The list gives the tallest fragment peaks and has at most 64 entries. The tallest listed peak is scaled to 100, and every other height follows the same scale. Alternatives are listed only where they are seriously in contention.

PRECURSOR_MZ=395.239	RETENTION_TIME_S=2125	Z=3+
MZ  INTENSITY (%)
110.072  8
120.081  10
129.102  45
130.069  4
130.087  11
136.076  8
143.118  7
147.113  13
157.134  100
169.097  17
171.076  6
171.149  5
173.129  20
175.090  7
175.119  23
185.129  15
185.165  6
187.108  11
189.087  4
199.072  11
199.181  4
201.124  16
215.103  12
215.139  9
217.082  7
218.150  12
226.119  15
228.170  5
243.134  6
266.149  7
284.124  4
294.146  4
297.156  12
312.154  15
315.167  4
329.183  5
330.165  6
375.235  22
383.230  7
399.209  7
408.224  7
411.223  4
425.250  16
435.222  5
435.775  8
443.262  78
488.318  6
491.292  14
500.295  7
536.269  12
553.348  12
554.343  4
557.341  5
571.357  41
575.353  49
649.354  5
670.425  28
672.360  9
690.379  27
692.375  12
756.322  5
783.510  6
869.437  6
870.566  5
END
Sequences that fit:
1) AIESLVKPQAK 99%
Share of listed intensity explained: 57%
Protein match: Sterol regulatory element-binding protein 2 (SREBF2, Q12772)
Order taken from the database: A1-I2, P8-Q9
Identified fragments:
- 157.134: a2
- 443.262: y4
- 129.102: y1-H2O
- 571.357: y5
- 670.425: y6
- 425.250: y4-H2O
- 201.124: y2-NH3
- 312.154: int IES-H2O
- 185.129: b2
- 226.119: int PQ
- 491.292: y9-H2O^2
- 147.113: y1
- 218.150: y2
- 297.156: int PQA
- 130.087: y1-NH3
- 199.072: int ES-H2O
- 215.139: int IE-CO
- 435.775: y8^2
- 500.295: y9^2
- 217.082: int ES
- 783.510: y7
- 330.165: int IES
- 243.134: int IE
- 329.183: y3-NH3
- 228.170: int VK
- 189.087: int ES-CO

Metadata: Sample source (organism): Homo sapiens. Digestion was done with trypsin. Fragmentation type: HCD.